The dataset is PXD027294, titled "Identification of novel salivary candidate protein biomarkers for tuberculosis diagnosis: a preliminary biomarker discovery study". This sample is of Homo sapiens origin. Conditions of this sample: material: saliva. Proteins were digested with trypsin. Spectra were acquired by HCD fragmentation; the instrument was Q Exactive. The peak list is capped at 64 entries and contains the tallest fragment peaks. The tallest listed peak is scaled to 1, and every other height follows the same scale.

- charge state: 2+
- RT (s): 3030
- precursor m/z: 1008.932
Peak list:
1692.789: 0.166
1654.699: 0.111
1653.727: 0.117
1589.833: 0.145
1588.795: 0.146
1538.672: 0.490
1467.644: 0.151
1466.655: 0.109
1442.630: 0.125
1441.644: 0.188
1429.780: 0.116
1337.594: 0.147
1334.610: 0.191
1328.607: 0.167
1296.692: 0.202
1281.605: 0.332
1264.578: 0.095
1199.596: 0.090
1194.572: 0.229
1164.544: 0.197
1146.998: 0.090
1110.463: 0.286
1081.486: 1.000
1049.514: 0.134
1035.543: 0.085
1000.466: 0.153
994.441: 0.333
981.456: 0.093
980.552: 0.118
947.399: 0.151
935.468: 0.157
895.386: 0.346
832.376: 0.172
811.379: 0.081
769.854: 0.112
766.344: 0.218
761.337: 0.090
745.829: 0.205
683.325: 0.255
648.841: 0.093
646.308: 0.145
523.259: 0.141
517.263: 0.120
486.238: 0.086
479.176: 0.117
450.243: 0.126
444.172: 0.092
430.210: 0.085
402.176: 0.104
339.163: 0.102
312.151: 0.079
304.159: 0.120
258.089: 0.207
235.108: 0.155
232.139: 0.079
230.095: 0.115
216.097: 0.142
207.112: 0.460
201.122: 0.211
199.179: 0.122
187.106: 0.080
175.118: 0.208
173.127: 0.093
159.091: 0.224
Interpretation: SFEDPC[Carbamidomethyl]SLSVENENYAR (99%)
PTMs: carbamidomethylation on C6; Explained intensity: 48%; Bond coverage: 12 of 16; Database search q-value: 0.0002; Specificity: one end was not made by the enzyme
What each peak is: 173.127 int SL-28, 175.118 y1, 187.106 int SV, 201.122 int SL, 207.112 a2, 230.095 int PC[Carbamidomethyl]-28, 235.108 b2, 258.089 int PC[Carbamidomethyl], 479.176 b4, 523.259 y4, 761.337 y13-17^2, 766.344 y6, 769.854 y13^2, 895.386 y7, 994.441 y8, 1081.486 y9, 1194.572 y10, 1264.578 y11-17, 1281.605 y11, 1441.644 y12, 1538.672 y13, 1653.727 y14